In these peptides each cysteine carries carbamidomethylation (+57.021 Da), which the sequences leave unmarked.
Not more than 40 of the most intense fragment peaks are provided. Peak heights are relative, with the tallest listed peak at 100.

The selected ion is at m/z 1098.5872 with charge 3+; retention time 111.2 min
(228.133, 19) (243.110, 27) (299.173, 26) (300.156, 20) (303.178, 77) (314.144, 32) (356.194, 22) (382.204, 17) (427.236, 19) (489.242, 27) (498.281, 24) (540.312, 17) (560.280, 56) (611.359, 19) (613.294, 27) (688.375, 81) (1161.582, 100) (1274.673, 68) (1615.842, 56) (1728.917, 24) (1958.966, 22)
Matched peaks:
y2 +QR: 303.178
y4 +GE: 489.242
y5 +A: 560.280
y6 +K: 688.375
y11: 1161.582
y12 +L: 1274.673
y16: 1615.842
y17 +L: 1728.917
b6: 540.312
internal IN: 228.133
internal GGQ: 243.110
internal AEV: 300.156
internal GGQA: 314.144
internal IGGQ: 356.194
First choice: ALIGGQAEVAVVDINDLGGNILGSTLDKAGEQR 0.90
Modifications: none
Matched intensity: 80%
Measured neutral mass: 3292.740 Da

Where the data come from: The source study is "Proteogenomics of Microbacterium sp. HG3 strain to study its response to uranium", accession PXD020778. Sample organism: Microbacterium sp. The sample: strain: HG3. The proteins underwent trypsin digestion. MS instrument: Q Exactive HF.